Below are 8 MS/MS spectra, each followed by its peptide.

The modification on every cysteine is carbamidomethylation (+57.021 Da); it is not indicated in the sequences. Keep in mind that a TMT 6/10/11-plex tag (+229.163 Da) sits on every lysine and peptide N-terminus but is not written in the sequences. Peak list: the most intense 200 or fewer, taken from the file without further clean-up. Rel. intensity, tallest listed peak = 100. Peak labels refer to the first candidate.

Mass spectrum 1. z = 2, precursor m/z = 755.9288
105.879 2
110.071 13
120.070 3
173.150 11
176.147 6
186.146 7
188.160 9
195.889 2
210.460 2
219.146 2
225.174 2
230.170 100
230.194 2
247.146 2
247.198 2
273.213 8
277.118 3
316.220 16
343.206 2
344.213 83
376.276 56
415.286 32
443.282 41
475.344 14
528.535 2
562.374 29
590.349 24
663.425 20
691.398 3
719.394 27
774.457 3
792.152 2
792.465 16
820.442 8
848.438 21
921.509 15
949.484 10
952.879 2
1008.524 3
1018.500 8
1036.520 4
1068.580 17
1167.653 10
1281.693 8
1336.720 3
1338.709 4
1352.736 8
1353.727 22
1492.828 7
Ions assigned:
y1 +K: 376.276
y2 +V: 475.344
y3 +S: 562.374
y4 +T: 663.425
y5 +E: 792.465
y6 +E: 921.509
y7 +F: 1068.580
y8 +V: 1167.653
b1 +N: 344.213
b2 +V: 443.282
b3 +F: 590.349
b4 +E: 719.394
b5 +E: 848.438
b6 +T: 949.484
b7 +S: 1036.520
y5-H2O: 774.457
b7-H2O: 1018.500
a1: 316.220
a2: 415.286
a4: 691.398
a5: 820.442
a7: 1008.524
int VF: 247.146
int FE: 277.118
intact tag: 230.170
Match: NVFEETSVK
Estimated confidence: almost certain, 99%
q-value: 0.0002
Organism: Homo sapiens
Observed mass: 1509.843 Da
Residues whose order the peaks leave open: none

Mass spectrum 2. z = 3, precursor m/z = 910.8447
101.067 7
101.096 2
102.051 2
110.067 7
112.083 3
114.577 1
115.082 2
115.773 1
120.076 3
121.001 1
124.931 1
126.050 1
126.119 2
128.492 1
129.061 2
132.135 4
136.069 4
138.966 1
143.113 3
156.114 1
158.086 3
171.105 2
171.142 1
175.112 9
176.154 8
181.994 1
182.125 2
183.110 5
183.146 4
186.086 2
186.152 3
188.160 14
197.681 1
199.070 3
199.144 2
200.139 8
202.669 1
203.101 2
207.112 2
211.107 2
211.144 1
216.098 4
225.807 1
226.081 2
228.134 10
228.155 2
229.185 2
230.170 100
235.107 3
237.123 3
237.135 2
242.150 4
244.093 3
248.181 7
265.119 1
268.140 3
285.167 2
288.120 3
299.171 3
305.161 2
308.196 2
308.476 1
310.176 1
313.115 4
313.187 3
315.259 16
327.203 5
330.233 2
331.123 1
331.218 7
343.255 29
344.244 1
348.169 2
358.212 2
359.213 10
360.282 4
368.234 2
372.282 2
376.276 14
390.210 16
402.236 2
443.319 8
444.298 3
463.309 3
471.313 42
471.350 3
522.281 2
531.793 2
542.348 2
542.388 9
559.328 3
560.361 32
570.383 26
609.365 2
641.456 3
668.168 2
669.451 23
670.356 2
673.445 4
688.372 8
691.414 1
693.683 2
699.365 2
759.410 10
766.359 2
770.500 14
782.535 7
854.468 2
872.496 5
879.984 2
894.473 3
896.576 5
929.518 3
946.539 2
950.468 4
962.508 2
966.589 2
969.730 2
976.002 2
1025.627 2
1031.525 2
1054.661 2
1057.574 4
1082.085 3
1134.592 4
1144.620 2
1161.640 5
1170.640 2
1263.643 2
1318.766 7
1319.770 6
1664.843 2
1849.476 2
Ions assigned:
y1 +K: 376.276
y2 +S: 463.309
y3 +P: 560.361
y4 +L: 673.445
y5 +P: 770.500
y8 +AGR: 1054.661
y9++ +Y: 609.365
y10 +T: 1318.766
b1 +L: 343.255
b2 +Q: 471.313
b3 +V: 570.383
b4 +V: 669.451
b5 +L: 782.535
b6 +N: 896.576
b7 +E: 1025.627
y3-H2O: 542.348
y7-NH3: 966.589
a1: 315.259
a2: 443.319
a3: 542.388
a4: 641.456
int AGR: 285.167
int ADT: 288.120
int PLP: 308.196
int NES-H2O: 313.115
int QVV: 327.203
int NES: 331.123
intact tag: 230.170
tag reporter: 126.119
y10 13C: 1319.770
Match: LQVVLNESNADTYAGRPLPSK
Estimated confidence: almost certain, 99%
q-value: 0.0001
Organism: Homo sapiens
Observed mass: 2729.512 Da
Residues whose order the peaks leave open: S8-D11, A14-R16

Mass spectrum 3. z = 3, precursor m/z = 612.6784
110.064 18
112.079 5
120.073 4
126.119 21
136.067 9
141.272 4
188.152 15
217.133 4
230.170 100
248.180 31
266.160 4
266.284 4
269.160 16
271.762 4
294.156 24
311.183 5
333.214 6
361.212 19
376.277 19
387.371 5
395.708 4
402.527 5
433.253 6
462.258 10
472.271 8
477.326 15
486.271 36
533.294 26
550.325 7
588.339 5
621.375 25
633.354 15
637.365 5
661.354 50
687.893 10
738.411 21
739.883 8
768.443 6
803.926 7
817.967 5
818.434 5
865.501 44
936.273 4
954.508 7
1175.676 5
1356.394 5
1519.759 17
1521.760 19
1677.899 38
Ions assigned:
y1 +K: 376.277
y2 +T: 477.326
y4 +GS: 621.375
y5 +F: 768.443
y6 +P: 865.501
y6++: 433.253
y9 +PGR: 1175.676
y9++: 588.339
y11++ +AQ: 687.893
y12++ +T: 738.411
b1 +M: 361.212
b2 +T: 462.258
b3 +A: 533.294
b4 +Q: 661.354
b7++ +PGR: 486.271
b7-NH3: 954.508
a1: 333.214
int PGR: 311.183
intact tag: 230.170
tag reporter: 126.119
Match: MTAQPGRPFGSTK
Estimated confidence: almost certain, 99%
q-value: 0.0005
Organism: Homo sapiens
Observed mass: 1835.013 Da
Residues whose order the peaks leave open: P5-R7, G10-S11

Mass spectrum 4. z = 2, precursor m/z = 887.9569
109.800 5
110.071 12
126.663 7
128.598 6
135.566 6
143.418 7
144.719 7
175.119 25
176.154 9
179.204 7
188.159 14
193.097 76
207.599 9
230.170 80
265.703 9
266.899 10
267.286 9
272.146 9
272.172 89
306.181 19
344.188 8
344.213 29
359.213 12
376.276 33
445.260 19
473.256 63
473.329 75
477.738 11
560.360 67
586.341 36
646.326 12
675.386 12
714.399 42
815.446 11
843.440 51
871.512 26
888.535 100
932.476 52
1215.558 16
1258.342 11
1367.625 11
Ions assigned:
y1 +K: 376.276
y2 +P: 473.329
y3 +S: 560.360
y4 +D: 675.386
y6 +PC: 932.476
b1 +N: 344.213
b2 +E: 473.256
b3 +L: 586.341
b4 +Q: 714.399
b5 +E: 843.440
b8 +PCD: 1215.558
a2: 445.260
a5: 815.446
intact tag: 230.170
Match: NELQEPCDSPK
Estimated confidence: almost certain, 99%
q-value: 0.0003
Organism: Homo sapiens
Observed mass: 1773.899 Da
Residues whose order the peaks leave open: P6-C7

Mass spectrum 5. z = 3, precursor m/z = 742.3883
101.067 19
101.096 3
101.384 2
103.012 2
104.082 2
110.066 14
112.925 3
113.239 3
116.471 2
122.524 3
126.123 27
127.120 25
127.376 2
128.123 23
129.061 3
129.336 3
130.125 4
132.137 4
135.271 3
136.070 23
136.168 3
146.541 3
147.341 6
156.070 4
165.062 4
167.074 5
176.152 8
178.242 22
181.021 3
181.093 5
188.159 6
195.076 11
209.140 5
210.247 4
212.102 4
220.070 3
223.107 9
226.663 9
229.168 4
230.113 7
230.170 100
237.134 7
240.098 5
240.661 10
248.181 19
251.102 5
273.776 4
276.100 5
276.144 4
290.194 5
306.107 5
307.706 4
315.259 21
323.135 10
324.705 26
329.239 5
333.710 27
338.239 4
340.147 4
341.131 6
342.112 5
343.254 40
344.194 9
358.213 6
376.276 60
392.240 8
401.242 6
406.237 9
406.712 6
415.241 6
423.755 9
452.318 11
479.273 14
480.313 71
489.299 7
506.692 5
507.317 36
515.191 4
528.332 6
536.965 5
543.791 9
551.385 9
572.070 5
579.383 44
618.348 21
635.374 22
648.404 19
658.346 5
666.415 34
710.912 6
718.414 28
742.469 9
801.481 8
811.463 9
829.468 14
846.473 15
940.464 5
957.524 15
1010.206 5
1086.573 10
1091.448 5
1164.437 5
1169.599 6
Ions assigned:
y1 +K: 376.276
y2 +M: 507.317
y3 +Q: 635.374
b1 +I: 343.254
b2 +H: 480.313
b2++: 240.661
b3 +V: 579.383
b3++: 290.194
b4 +S: 666.415
b4++: 333.710
b5 +Y: 829.468
b5++: 415.241
b6++ +Q: 479.273
b7 +E: 1086.573
b7++: 543.791
b9++ +TQ: 658.346
y3-NH3: 618.348
y4-CH4SO: 718.414
y5-CH4SO: 846.473
b4-H2O: 648.404
b4-H2O++: 324.705
b5-H2O: 811.463
b5-H2O++: 406.237
a1: 315.259
a2: 452.318
a3: 551.385
a5: 801.481
int HV-CO: 209.140
int TQ-H2O: 212.102
int SY-CO: 223.107
int TQ: 230.113
int HV: 237.134
int SY: 251.102
int QM[Oxidation]: 276.100
intact tag: 230.170
tag reporter: 126.123
tag reporter: 127.120
tag reporter: 128.123
Match: IHVSYQETQQM[Oxidation]QMK
Estimated confidence: almost certain, 99%
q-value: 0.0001
Organism: Homo sapiens
Observed mass: 2224.143 Da
Residues whose order the peaks leave open: T8-Q9, Q10-M11

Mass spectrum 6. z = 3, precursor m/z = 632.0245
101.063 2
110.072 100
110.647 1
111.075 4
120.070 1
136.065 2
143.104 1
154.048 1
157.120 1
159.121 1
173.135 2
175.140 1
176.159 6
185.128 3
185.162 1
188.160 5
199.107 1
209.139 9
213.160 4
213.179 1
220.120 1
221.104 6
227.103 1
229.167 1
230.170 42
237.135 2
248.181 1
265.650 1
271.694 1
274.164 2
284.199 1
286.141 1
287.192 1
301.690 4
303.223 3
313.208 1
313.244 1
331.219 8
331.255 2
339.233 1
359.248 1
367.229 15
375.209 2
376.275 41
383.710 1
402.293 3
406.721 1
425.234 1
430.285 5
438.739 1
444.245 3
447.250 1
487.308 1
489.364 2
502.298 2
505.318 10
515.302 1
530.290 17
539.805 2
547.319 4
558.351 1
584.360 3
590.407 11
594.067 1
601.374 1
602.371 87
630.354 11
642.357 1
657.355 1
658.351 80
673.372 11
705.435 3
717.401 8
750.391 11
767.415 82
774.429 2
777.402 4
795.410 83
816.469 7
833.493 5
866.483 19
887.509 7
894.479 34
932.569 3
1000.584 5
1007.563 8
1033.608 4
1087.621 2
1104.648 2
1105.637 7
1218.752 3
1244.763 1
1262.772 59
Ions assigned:
y1 +K: 376.275
y2 +E: 505.318
y3 +P: 602.371
y3++: 301.690
y4 +D: 717.401
y5 +V: 816.469
y6 +A: 887.509
y7 +L: 1000.584
b1 +H: 367.229
b2 +Y: 530.290
b2++: 265.650
b3 +Q: 658.351
b4 +H: 795.410
b5 +V: 894.479
b6 +L: 1007.563
b7++ +A: 539.805
y1-NH3: 359.248
y2-H2O: 487.308
y3-H2O: 584.360
b4-H2O: 777.402
b5-H2O++: 438.739
a1: 339.233
a2: 502.298
a3: 630.354
a4: 767.415
a5: 866.483
int LA: 185.128
int PE-CO: 199.107
int HV-CO: 209.139
int VL: 213.160
int PE: 227.103
int HV: 237.135
int VLA: 284.199
int AVD: 286.141
imm H: 110.072
intact tag: 230.170
imm H 13C: 111.075
Match: HYQHVLAVDPEK
Estimated confidence: almost certain, 99%
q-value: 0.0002
Organism: Homo sapiens
Observed mass: 1893.052 Da
Residues whose order the peaks leave open: none

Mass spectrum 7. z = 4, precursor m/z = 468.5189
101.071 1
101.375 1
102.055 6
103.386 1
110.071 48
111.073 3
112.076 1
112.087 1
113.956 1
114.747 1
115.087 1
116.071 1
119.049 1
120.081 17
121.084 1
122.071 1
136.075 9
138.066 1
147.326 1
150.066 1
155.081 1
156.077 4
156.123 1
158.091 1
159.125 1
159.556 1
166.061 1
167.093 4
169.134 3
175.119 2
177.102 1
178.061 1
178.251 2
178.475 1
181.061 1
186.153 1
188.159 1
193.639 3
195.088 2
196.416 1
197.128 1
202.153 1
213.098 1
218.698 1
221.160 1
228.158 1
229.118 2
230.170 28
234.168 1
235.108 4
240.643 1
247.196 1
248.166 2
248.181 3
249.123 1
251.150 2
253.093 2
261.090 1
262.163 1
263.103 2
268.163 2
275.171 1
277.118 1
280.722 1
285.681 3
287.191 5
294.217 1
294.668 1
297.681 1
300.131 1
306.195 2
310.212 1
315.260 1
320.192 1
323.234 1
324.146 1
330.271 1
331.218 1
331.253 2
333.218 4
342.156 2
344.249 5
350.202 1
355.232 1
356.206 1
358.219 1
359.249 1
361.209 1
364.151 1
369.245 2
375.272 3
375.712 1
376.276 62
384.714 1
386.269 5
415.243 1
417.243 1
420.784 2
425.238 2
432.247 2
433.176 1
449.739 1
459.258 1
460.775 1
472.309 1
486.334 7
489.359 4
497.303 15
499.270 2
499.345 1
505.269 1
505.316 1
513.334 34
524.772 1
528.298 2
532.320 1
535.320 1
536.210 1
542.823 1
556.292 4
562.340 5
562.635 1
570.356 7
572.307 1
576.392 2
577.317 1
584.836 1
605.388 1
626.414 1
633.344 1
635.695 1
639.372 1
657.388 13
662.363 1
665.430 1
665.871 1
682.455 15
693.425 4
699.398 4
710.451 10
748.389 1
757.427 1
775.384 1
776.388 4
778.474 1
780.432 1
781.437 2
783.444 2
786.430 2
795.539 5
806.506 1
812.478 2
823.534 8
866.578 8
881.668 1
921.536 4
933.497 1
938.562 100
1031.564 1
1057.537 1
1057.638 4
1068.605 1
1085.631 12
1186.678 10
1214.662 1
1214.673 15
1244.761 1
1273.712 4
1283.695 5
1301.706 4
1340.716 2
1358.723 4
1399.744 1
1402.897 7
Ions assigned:
y1 +K: 376.276
y2 +H: 513.334
y3 +G: 570.356
y3++: 285.681
y4 +S: 657.388
y5 +E: 786.430
y6 +F: 933.497
y7++ +D: 524.772
b1 +R: 386.269
b1++: 193.639
b3++ +QP: 306.195
b4 +V: 710.451
b5 +L: 823.534
b6 +D: 938.562
b7 +F: 1085.631
b8 +E: 1214.673
b9 +S: 1301.706
b10 +G: 1358.723
b11++ +H: 748.389
b11+++: 499.270
y1-NH3: 359.249
y4-H2O: 639.372
y4-H2O++: 320.192
y5-H2O++: 384.714
y8-H2O++: 572.307
b2-NH3: 497.303
b3-NH3++: 297.681
b4-NH3: 693.425
b5-NH3: 806.506
b6-NH3: 921.536
b6-H2O++: 460.775
b7-NH3: 1068.605
b9-H2O: 1283.695
b10-H2O: 1340.716
a2: 486.334
a4: 682.455
a5: 795.539
a7: 1057.638
a8: 1186.678
a9: 1273.712
int GH-CO: 167.093
int PV-CO: 169.134
int GH: 195.088
int PV: 197.128
int LD: 229.118
int DF-CO: 235.108
int FE-CO: 249.123
int DF: 263.103
int FE: 277.118
int PVL: 310.212
int FES: 364.151
int PVLD: 425.238
imm Q: 101.071
imm E: 102.055
imm H: 110.071
imm R-NH3: 112.087
imm F: 120.081
intact tag: 230.170
imm H 13C: 111.073
imm H 13C2: 112.076
imm F 13C: 121.084
Match: RQPVLDFESGHK
Estimated confidence: almost certain, 99%
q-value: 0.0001
Organism: Homo sapiens
Observed mass: 1870.046 Da
Residues whose order the peaks leave open: Q2-P3

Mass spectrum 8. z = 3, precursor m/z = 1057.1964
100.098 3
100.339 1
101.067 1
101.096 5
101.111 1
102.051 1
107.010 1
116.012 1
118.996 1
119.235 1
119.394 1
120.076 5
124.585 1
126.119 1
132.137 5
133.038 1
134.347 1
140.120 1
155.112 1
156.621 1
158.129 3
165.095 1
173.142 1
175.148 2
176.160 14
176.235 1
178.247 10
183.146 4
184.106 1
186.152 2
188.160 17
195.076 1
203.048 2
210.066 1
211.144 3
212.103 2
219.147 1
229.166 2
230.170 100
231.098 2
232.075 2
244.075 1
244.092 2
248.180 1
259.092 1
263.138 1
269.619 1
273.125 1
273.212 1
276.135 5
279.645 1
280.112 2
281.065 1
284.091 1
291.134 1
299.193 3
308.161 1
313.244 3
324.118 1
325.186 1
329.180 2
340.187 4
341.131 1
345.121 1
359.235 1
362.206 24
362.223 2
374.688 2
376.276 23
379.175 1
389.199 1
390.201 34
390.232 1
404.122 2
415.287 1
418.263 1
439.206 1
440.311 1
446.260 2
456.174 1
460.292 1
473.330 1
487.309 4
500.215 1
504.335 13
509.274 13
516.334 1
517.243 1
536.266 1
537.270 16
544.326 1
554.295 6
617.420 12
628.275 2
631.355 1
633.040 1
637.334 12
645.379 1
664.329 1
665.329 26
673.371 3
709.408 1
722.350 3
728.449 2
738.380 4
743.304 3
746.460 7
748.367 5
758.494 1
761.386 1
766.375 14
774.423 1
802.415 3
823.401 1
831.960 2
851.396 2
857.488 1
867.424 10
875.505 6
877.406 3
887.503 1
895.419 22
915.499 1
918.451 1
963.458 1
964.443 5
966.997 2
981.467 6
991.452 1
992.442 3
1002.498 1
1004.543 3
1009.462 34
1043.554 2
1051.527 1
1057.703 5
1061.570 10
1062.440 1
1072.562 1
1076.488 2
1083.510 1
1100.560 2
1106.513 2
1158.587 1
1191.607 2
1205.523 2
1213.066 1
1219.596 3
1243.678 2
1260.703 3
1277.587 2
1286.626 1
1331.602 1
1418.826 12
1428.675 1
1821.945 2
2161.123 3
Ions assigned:
y1 +K: 376.276
y2 +Q: 504.335
y3 +L: 617.420
y4 +E: 746.460
y5 +E: 875.505
y6 +E: 1004.543
y7 +G: 1061.570
y8 +K: 1418.826
y11 +CQD: 1821.945
y14 +PLE: 2161.123
b1 +C: 390.201
b2 +F: 537.270
b3 +Q: 665.329
b4 +T: 766.375
b5 +E: 895.419
b6 +N: 1009.462
b7 +P: 1106.513
b8 +L: 1219.596
y2-NH3: 487.309
y4-H2O: 728.449
y5-H2O: 857.488
y7-H2O: 1043.554
y12-H2O++: 966.997
b4-H2O: 748.367
b5-H2O: 877.406
b6-H2O: 991.452
b6-NH3: 992.442
a1: 362.206
a2: 509.274
a3: 637.334
a4: 738.380
a5: 867.424
a6: 981.467
a8: 1191.607
parent-NH3+++: 1051.527
int PL: 211.144
int NP: 212.103
int TE: 231.098
int EN: 244.092
int EE: 259.092
int FQ: 276.135
int NPL: 325.186
int PLE: 340.187
int CQD: 404.122
int KG: 415.287
int PLEC: 500.215
int KGE: 544.326
int PLECQ: 628.275
int KGEE: 673.371
int PLECQD: 743.304
int CQDK: 761.386
intact tag: 230.170
tag reporter: 126.119
Match: CFQTENPLECQDKGEEELQK
Estimated confidence: almost certain, 99%
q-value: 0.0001
Organism: Homo sapiens
Observed mass: 3168.567 Da
Residues whose order the peaks leave open: C10-D12

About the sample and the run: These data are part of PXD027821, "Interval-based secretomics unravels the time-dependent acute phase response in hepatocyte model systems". The sample was prepared from Homo sapiens. Proteolysis: trypsin. Recorded on Q Exactive.